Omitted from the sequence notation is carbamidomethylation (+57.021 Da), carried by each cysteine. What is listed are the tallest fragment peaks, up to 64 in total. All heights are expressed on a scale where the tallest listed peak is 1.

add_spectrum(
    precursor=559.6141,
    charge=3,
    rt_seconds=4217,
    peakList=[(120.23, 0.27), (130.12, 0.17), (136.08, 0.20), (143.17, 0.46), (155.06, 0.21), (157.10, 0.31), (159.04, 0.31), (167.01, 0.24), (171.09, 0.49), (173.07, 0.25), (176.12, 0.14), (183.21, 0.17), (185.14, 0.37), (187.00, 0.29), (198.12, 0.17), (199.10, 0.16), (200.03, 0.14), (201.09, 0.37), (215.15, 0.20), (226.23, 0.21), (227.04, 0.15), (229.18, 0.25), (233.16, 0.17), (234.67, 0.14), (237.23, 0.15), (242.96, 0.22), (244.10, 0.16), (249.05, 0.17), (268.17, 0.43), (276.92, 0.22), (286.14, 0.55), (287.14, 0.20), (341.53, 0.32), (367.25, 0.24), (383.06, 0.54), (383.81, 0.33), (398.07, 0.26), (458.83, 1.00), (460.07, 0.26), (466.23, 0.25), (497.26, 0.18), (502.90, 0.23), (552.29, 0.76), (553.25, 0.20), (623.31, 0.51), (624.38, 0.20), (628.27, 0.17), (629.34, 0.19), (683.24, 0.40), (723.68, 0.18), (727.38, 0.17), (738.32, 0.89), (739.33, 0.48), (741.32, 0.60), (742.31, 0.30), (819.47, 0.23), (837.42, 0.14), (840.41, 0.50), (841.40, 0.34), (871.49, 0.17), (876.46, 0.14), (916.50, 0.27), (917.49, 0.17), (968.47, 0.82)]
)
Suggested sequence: IFVHEDVVDAFTER
Certainty: 90%
Not ruled out: none
PTMs: none
Formula: C76H113N19O24
Error: -0.1 ppm
Matched intensity: 30%
Cleavages seen: 6 of 13
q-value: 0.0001
Protein: Aldehyde Dehydrogenase (MSMEI_2110, I7FAK0)
Location: 296-309
Order taken from the database: I1-H4, E5-D6, F11-R14
Peak identities:
157.10	y1-H2O
233.16	a2
249.05	b4²⁺
497.26	b4
552.29	y4
553.25	y4 isotope
623.31	y5
624.38	y5 isotope
738.32	y6
739.33	y6 isotope
741.32	b6
742.31	b6 isotope
837.42	y7
840.41	b7
841.40	b7 isotope

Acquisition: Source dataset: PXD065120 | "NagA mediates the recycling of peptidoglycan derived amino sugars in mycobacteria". The sample under study is from Mycolicibacterium smegmatis. The sample: material: whole cells; medium: Middlebrook 7H9; time: mid-exponential phase (OD600 0.8); genotype: nagA deletion mutant. For digestion, trypsin was used. The data come from Orbitrap Fusion. Fragment tolerance: 0.5 m/z.